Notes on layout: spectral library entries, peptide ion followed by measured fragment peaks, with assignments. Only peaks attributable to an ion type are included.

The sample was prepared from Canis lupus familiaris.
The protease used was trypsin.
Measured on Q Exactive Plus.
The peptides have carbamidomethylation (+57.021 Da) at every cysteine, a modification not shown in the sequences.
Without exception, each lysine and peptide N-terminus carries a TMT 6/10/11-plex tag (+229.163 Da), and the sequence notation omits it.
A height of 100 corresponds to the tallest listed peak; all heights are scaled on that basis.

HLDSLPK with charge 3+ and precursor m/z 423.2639
795.4619 (2) (b_5);
682.3730 (25) (b_4);
664.3615 (16) (b_4-H2O);
654.3770 (5) (a_4);
595.3400 (31) (b_3);
586.4127 (1) (y_3);
480.3137 (10) (b_2);
473.3286 (100) (y_2);
452.3206 (1) (a_2);
376.2756 (50) (y_1);
367.2290 (52) (b_1);
341.6898 (23) (b_4++);
339.2338 (10) (a_1);
332.6844 (23) (b_4-H2O++);
316.1493 (1) (int. LDS);
298.1738 (42) (b_3++);
240.6606 (3) (b_2++);
237.1677 (37) (y_2++);
230.1701 (47) (whole tag);
203.0658 (4) (int. DS);
184.1182 (8) (b_1++);
110.0694 (5) (immonium H)
Confidence in the match: 98%

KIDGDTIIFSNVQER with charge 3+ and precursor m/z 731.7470
1378.6901 (15) (y_12);
1206.6508 (19) (y_10);
1201.7068 (6) (b_7);
1105.5892 (7) (y_9);
1088.6332 (8) (b_6);
992.5139 (37) (y_8);
987.5793 (7) (b_5);
879.4311 (48) (y_7);
831.9725 (7) (b_11++);
815.5345 (5) (b_3);
774.9497 (5) (b_10++);
726.0729 (11) (prec-NH3+++);
725.7408 (5) (prec-H2O+++);
657.9052 (32) (b_8++);
645.3329 (9) (y_5);
601.3630 (52) (b_7++);
592.3598 (9) (b_7-H2O++);
544.8210 (51) (b_6++);
535.8166 (13) (b_6-H2O++);
494.2971 (100) (b_5++);
432.2187 (7) (y_3);
408.2730 (68) (b_3++);
350.7591 (6) (b_2++);
304.1603 (5) (y_2);
294.2167 (10) (b_1++);
258.1086 (5) (int. QE);
230.1701 (95) (whole tag);
228.1340 (4) (int. VQ);
215.1390 (6) (int. TI);
202.0822 (5) (int. SN);
175.1188 (61) (y_1);
158.0922 (12) (y_1-NH3);
120.0809 (39) (immonium F);
112.0870 (7) (immonium R-NH3);
102.0554 (5) (immonium E);
101.0712 (8) (immonium Q)
Confidence in the match: 99%

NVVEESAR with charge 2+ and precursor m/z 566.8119
887.4567 (9) (b_6);
869.4537 (5) (b_6-H2O);
800.4206 (11) (b_5);
690.3370 (6) (y_6);
671.3937 (19) (b_4);
557.8019 (7) (prec-H2O++);
542.3450 (13) (b_3);
462.2338 (17) (y_4);
443.2816 (19) (b_2);
415.2856 (9) (a_2);
386.2052 (4) (y_7-H2O++);
344.2137 (21) (b_1);
333.1884 (18) (y_3);
316.1599 (8) (y_3-NH3);
246.1558 (4) (y_2);
230.1702 (100) (whole tag);
229.1293 (9) (y_2-NH3);
175.1188 (66) (y_1);
158.0927 (24) (y_1-NH3);
112.0870 (11) (immonium R-NH3);
102.0553 (20) (immonium E)
Confidence in the match: 99%